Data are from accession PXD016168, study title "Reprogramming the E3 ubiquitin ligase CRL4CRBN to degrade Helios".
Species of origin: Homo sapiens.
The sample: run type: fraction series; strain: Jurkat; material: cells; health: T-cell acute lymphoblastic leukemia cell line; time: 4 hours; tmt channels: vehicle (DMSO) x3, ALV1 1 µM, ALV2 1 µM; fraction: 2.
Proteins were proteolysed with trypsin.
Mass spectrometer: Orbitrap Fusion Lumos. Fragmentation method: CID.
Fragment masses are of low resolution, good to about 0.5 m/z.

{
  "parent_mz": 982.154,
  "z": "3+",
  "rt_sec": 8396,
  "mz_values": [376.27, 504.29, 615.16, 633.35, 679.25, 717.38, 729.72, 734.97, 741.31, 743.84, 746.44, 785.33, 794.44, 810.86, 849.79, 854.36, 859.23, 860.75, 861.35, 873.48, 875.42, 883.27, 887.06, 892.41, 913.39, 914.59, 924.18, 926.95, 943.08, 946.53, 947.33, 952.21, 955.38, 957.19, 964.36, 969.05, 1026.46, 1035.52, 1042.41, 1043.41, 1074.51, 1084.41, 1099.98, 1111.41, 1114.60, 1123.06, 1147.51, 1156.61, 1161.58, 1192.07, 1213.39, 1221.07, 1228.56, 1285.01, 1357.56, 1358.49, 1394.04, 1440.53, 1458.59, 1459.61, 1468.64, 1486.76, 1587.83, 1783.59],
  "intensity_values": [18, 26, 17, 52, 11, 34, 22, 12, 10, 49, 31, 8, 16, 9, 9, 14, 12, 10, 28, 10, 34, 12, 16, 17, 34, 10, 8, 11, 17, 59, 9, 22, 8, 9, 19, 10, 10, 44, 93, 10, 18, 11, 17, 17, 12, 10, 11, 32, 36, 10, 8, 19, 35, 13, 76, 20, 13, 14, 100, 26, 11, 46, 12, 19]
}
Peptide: [+229.1629]-DQDEPVEWETPDLSQAEIEQK[+229.1629]
Confidence: 99%
Mods: a TMT 6/10/11-plex tag on the N-terminus and a TMT 6/10/11-plex tag on K21
Elemental formula: C122[13C]8H200N28[15N]2O47
Calculated mass: 2943.4391 Da
Bonds covered: 14 of 20
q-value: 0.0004
Source protein: Isoform C of Ras association domain-containing protein 1 (RASSF1, Q9NS23-4)
Organism: Homo sapiens
Measured neutral mass: 2943.440 Da
Residues whose order the peaks leave open: D1-E4, P5-V6, P11-L13
Peak identities: y1 at 376.27 | y2 at 504.29 | y3 at 633.35 | b9++ at 679.25 | b4 at 717.38 | b10++ at 729.72 | y11-H2O++ at 734.97 | y11++ at 743.84 | y4 at 746.44 | y12-H2O++ at 785.33 | y12++ at 794.44 | y13++ at 859.23 | y5 at 875.42 | b13++ at 892.41 | b6 at 913.39 | b6 13C at 914.59 | b14-H2O++ at 926.95 | y14-H2O++ at 943.08 | y6 at 946.53 | y6 13C at 947.33 | y14++ at 952.21 | b16-H2O++ at 1026.46 | b16++ at 1035.52 | b7 at 1042.41 | b7 13C at 1043.41 | y7 at 1074.51 | b17++ at 1099.98 | y17++ at 1114.60 | b18-H2O++ at 1147.51 | b18++ at 1156.61 | y8 at 1161.58 | b19++ at 1221.07 | b8 at 1228.56 | b20++ at 1285.01 | b9 at 1357.56 | b9 13C at 1358.49 | b10 at 1458.59 | b10 13C at 1459.61 | y11 at 1486.76 | y12 at 1587.83